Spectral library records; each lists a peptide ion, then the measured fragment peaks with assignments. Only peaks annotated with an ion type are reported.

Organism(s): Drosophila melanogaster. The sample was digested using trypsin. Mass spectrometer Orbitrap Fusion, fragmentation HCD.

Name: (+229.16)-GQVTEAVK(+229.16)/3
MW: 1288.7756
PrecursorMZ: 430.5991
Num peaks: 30
173.092 2 int EA-CO
201.087 1 int EA
203.103 3 int TE-CO
213.087 3 int TE-H2O
230.171 20 cleaved tag
231.098 5 int TE
238.176 1 y2^2
259.197 2 a1
287.192 16 b1
359.250 2 y1-NH3
376.276 85 y1
387.256 22 a2
398.224 1 b2-NH3
415.251 100 b2
475.345 41 y2
486.325 21 a3
497.293 1 b3-NH3
514.320 34 b3
546.383 29 y3
587.373 3 a4
597.358 22 b4-H2O
615.368 16 b4
657.415 5 y4-H2O
675.426 12 y4
716.416 8 a5
726.401 3 b5-H2O
744.411 21 b5
776.474 2 y5
787.454 2 a6
815.449 4 b6
Confidence: 99%

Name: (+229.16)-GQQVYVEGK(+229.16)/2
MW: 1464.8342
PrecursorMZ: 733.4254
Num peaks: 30
136.076 4 imm Y
230.170 100 cleaved tag
257.124 2 int QQ
259.197 4 a1
287.192 19 b1
376.275 36 y1
387.255 16 a2
415.250 32 b2
433.297 50 y2
515.314 22 a3
543.309 65 b3
544.330 4 y3-H2O
562.340 48 y3
614.382 26 a4
642.377 53 b4
661.408 31 y4
724.418 5 prec-H2O^2
724.912 14 prec-NH3^2
777.446 11 a5
788.414 3 b5-NH3
805.440 52 b5
824.472 49 y5
876.514 7 a6
904.509 27 b6
923.540 19 y6
1005.556 4 a7
1033.550 24 b7
1051.599 10 y7
1090.572 5 b8
1179.658 3 y8
Confidence: 99%

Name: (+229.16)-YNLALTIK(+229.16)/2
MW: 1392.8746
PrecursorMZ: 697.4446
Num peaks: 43
136.076 2 imm Y
185.129 1 int LA
187.144 1 int LT-CO
200.139 2 int NL-CO
215.139 1 int LT
228.134 4 int NL
230.170 100 cleaved tag
268.166 1 int ALT-H2O
286.176 1 int ALT
299.171 5 int NLA
359.249 1 y1-NH3
365.239 21 a1
376.276 61 y1
393.234 34 b1
412.255 2 int NLAL
479.282 9 a2
489.360 29 y2
507.277 54 b2
572.397 2 y3-H2O
590.408 46 y3
592.366 27 a3
620.361 44 b3
663.404 8 a4
674.372 2 b4-NH3
685.482 2 y4-H2O
688.440 6 prec-H2O^2
688.934 14 prec-NH3^2
691.399 64 b4
703.492 33 y4
756.519 2 y5-H2O
774.530 36 y5
776.488 5 a5
787.456 1 b5-NH3
804.483 39 b5
877.536 3 a6
887.521 12 b6-H2O
887.614 13 y6
905.531 28 b6
984.630 2 y7-NH3
990.621 2 a7
1000.604 9 b7-H2O
1001.657 18 y7
1018.615 7 b7
Confidence: 99%

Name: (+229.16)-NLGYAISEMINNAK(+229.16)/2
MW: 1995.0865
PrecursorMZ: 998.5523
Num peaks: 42
136.076 4 imm Y
217.082 2 int SE
228.134 2 int IN
230.170 100 cleaved tag
292.129 2 int GYA
316.218 7 a1
344.213 37 b1
376.275 37 y1
429.302 15 a2
447.312 13 y2
457.297 18 b2
514.318 23 b3
544.329 3 y3-NH3
561.355 14 y3
649.386 14 a4
658.371 3 y4-NH3
675.398 18 y4
677.381 24 b4
720.424 5 a5
748.418 31 b5
788.482 7 y5
833.506 3 a6
861.503 15 b6
919.523 8 y6
930.522 2 b7-H2O
948.536 7 b7
990.041 3 prec-NH3^2
1048.565 3 y7
1059.568 3 b8-H2O
1077.577 13 b8
1118.572 2 y8-NH3
1135.597 13 y8
1208.617 8 b9
1209.620 9 b9 13C
1248.682 4 y9
1303.692 2 b10-H2O
1319.719 3 y10
1320.719 5 y10 13C
1435.743 2 b11
1436.752 3 b11 13C
1539.800 2 y12
1540.807 4 y12 13C
Confidence: 99%

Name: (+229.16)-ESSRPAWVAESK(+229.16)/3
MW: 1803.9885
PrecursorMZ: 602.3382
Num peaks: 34
159.092 71 imm W
230.170 100 cleaved tag
331.218 20 a1
345.193 23 b4^2
355.177 11 int PAW
359.213 20 b1
376.276 38 y1
385.206 12 b5-NH3^2
429.237 7 b6^2
446.245 12 b2
463.308 62 y2
513.764 4 b7-NH3^2
514.265 5 b7-NH3^2 13C
522.277 10 b7^2
522.779 11 b7^2 13C
533.277 10 b3
550.304 13 y8-NH3^2
571.812 10 b8^2
574.341 6 y3-H2O
592.352 43 y3
607.331 8 b9^2
607.832 11 b9^2 13C
663.389 98 y4
671.852 14 b10^2
672.353 76 b4-NH3
689.379 7 b4
723.901 12 y11^2
762.457 40 y5
840.443 64 b6-NH3
948.537 10 y6
1026.522 12 b7-NH3
1027.526 14 b7-NH3 13C
1116.627 16 y8
1117.630 21 y8 13C
Confidence: 99%